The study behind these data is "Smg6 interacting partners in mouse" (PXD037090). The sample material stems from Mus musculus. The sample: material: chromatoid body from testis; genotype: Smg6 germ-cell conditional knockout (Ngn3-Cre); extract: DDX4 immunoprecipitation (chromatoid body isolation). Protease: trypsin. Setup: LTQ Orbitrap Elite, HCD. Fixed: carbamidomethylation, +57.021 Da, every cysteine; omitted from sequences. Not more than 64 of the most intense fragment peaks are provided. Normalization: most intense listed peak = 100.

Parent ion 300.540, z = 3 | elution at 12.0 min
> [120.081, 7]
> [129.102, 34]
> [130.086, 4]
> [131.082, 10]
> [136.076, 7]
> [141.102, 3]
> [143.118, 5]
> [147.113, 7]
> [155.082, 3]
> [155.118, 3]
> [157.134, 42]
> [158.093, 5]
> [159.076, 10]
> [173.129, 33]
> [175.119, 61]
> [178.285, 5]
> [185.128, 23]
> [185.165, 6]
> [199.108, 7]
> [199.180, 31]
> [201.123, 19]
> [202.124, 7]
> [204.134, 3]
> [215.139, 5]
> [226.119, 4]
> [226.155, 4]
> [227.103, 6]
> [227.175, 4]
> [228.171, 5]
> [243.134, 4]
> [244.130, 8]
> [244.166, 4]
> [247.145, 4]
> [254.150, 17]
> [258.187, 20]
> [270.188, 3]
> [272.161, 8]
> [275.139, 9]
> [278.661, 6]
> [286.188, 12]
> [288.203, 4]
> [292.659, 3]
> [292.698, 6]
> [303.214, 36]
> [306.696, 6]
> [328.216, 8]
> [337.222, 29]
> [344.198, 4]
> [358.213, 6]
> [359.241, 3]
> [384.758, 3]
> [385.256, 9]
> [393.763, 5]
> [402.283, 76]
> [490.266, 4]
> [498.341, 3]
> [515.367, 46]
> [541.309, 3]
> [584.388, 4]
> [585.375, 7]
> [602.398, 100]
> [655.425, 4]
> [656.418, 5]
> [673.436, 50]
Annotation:
m/z 175.119: y1 +R
m/z 303.214: y2 +K
m/z 402.283: y3 +V
m/z 515.367: y4 +L
m/z 258.187: y4^2
m/z 602.398: y5 +S
m/z 673.436: y6 +A
m/z 337.222: y6^2
m/z 393.763: y7^2 +L
m/z 227.175: b2 +LL
m/z 158.093: y1-NH3
m/z 286.188: y2-NH3
m/z 385.256: y3-NH3
m/z 498.341: y4-NH3
m/z 584.388: y5-H2O
m/z 585.375: y5-NH3
m/z 292.698: y5-H2O^2
m/z 655.425: y6-H2O
m/z 328.216: y6-H2O^2
m/z 384.758: y7-H2O^2
m/z 199.180: a2
m/z 131.082: internal AS-CO
m/z 157.134: internal LA-CO
m/z 159.076: internal AS
m/z 173.129: internal SL-CO
m/z 185.128: internal LA
m/z 201.123: internal SL
m/z 228.171: internal VK
m/z 254.150: internal LAS-H2O
m/z 272.161: internal LAS
Best match: LLASLVKR [99%]
Chemical formula: C41H78N12O10
Matched intensity: 78%
Bond coverage: 7 of 7
Source protein: Transcription intermediary factor 1-beta (Trim28, Q62318)
Taxon: Mus musculus
Measured neutral mass: 898.598 Da
Stretches of unproven order: none